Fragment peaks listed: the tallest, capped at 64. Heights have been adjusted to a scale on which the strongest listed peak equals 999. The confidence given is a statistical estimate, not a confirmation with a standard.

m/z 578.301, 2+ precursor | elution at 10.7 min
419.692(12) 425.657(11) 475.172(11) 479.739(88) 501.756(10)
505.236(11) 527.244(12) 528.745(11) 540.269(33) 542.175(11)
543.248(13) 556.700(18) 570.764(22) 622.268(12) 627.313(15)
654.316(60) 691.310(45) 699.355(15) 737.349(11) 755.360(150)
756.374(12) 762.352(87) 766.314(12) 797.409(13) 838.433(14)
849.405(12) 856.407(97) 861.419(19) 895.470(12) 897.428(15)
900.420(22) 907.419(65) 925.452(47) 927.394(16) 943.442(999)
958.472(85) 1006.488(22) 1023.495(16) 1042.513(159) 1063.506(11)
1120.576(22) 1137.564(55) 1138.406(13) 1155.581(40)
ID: IVSTTNTYTR
Reliability: high
PTMs: none
Calculated mass: 1154.5932 Da
Intensity explained: 63%
Backbone bonds with an ion: 6 of 9
Protein: L-type lectin-like domain-containing protein (PDIGIT_LOCUS8176, A0A9W4UGV6)
Observed mass: 1154.587 Da
Order not shown by the fragments: T7-R10
Annotation:
419.692(12)(unassigned) 425.657(11)(unassigned) 475.172(11)(unassigned) 479.739(88)(unassigned) 501.756(10)(unassigned)
505.236(11)(unassigned) 527.244(12)(unassigned) 528.745(11)(unassigned) 540.269(33)(y4) 542.175(11)(unassigned)
543.248(13)(unassigned) 556.700(18)(unassigned) 570.764(22)(unassigned) 622.268(12)(unassigned) 627.313(15)(unassigned)
654.316(60)(y5) 691.310(45)(unassigned) 699.355(15)(b7-H2O) 737.349(11)(y6-H2O) 755.360(150)(y6)
756.374(12)(unassigned) 762.352(87)(unassigned) 766.314(12)(unassigned) 797.409(13)(unassigned) 838.433(14)(unassigned)
849.405(12)(unassigned) 856.407(97)(y7) 861.419(19)(unassigned) 895.470(12)(unassigned) 897.428(15)(unassigned)
900.420(22)(unassigned) 907.419(65)(unassigned) 925.452(47)(unassigned) 927.394(16)(unassigned) 943.442(999)(y8)
958.472(85)(unassigned) 1006.488(22)(unassigned) 1023.495(16)(unassigned) 1042.513(159)(y9) 1063.506(11)(unassigned)
1120.576(22)(unassigned) 1137.564(55)(unassigned) 1138.406(13)(unassigned) 1155.581(40)(unassigned)

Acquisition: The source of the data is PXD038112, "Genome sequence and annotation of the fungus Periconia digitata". In terms of species, the sample is from Periconia digitata. Recorded for this sample: strain: Y3 (CNCM I-4278); material: mycelium. The peptides result from digestion with trypsin. Instrument of acquisition: timsTOF Pro.